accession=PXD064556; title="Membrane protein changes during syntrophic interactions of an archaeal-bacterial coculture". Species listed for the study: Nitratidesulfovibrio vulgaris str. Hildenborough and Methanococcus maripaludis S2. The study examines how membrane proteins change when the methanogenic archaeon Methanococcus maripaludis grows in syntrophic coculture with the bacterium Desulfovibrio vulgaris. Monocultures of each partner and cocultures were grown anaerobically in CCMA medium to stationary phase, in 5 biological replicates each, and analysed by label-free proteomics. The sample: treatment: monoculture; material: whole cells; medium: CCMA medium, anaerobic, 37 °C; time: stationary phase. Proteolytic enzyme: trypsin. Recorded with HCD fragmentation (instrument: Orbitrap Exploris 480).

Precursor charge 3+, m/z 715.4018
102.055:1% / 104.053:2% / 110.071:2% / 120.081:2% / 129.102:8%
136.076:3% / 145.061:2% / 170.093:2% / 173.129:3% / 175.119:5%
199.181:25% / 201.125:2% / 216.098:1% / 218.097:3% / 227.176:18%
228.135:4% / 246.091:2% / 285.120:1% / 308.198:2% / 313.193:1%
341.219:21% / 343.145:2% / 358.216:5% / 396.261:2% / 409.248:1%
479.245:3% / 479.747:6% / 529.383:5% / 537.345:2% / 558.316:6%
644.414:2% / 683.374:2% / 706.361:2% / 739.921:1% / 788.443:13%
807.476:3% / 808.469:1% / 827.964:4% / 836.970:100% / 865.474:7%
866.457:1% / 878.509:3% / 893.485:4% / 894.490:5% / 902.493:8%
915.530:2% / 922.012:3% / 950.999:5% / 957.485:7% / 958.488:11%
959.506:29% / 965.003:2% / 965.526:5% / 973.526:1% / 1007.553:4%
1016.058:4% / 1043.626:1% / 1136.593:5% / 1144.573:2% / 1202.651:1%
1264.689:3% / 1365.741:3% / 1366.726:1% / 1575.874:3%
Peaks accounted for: y1 +R = 175.119 | y4 +LIK = 529.383 | y5 +D = 644.414 | y6 +Y = 807.476 | y7 +A = 878.509 | y8 +E = 1007.553 | y9 +E = 1136.593 | y10 +K = 1264.689 | y11 +T = 1365.741 | y11^2+ = 683.374 | y12^2+ +L = 739.921 | y13 +P = 1575.874 | y13^2+ = 788.443 | y14^2+ +P = 836.970 | y15^2+ +M = 902.493 | y16^2+ +N = 959.506 | y17^2+ +I = 1016.058 | b2 +II = 227.176 | b3 +N = 341.219 | y14-H2O^2+ = 827.964 | y15-H2O^2+ = 893.485 | y16-NH3^2+ = 950.999 | a2 = 199.181 | internal NM-CO = 218.097 | internal IN = 228.135 | internal NM = 246.091 | internal PPL = 308.198 | internal NMP = 343.145 | internal PPLT = 409.248 | immonium E = 102.055 | immonium M = 104.053 | immonium Y = 136.076
Possible identities:
1. IINMPPLTKEEAYDLIKR [0.99]
Formula: C97H162N24O28S
Monoisotopic mass: 2143.1711 Da
Precursor error: +5.8 ppm
Share of listed intensity explained: 74%
Bonds covered: 15 of 17
Source protein: LysR family member (MMP0033, Q6M184)
Organism: Methanococcus maripaludis
Precursor neutral mass: 2143.184 Da